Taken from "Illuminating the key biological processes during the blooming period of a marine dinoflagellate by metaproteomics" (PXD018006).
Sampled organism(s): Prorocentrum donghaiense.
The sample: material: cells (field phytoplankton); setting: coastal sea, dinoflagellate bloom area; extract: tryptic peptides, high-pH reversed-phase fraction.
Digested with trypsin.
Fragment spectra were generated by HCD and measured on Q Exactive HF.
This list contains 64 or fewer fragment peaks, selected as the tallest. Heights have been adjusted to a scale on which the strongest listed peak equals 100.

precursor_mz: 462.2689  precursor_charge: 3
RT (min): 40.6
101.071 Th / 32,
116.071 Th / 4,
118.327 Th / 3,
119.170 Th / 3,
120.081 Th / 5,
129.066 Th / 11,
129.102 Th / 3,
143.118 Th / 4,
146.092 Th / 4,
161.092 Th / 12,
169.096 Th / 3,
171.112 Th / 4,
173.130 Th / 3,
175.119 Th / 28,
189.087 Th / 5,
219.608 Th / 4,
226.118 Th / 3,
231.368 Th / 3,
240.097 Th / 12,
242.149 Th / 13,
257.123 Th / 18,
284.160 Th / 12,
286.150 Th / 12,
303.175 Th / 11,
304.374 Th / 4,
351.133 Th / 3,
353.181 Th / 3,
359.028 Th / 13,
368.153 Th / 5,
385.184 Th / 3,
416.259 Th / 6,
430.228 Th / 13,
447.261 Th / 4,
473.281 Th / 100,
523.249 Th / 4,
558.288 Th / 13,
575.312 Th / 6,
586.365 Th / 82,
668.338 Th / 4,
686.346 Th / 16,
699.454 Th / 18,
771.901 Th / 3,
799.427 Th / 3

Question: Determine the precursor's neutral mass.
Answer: With 1.00728 as the proton mass, (m/z − 1.00728) × 3 = 1383.785 Da.

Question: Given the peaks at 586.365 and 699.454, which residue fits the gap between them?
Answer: The spacing of 113.089 matches leucine or isoleucine (L/I), whose residue mass is 113.084.

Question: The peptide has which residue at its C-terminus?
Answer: Arginine (R).

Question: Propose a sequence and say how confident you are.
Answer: TSLQQQILGLQR, firm

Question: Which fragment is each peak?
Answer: 101.071 = Q immonium | 143.118 = int. LG-CO | 161.092 = a2 | 171.112 = int. LG | 175.119 = y1 | 189.087 = b2 | 242.149 = int. LQ | 257.123 = int. QQ | 284.160 = b3-H2O | 286.150 = y2-NH3 | 303.175 = y2 | 385.184 = int. QQQ | 416.259 = y3 | 430.228 = b4 | 473.281 = y4 | 558.288 = b5 | 586.365 = y5 | 668.338 = b6-H2O | 686.346 = b6 | 699.454 = y6 | 799.427 = b7

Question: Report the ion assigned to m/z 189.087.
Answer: The signal at m/z 189.087 corresponds to b2, namely the first 2 residues (TS), charge 1+.

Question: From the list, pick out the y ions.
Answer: y1, y2, y3, y4, y5 and y6.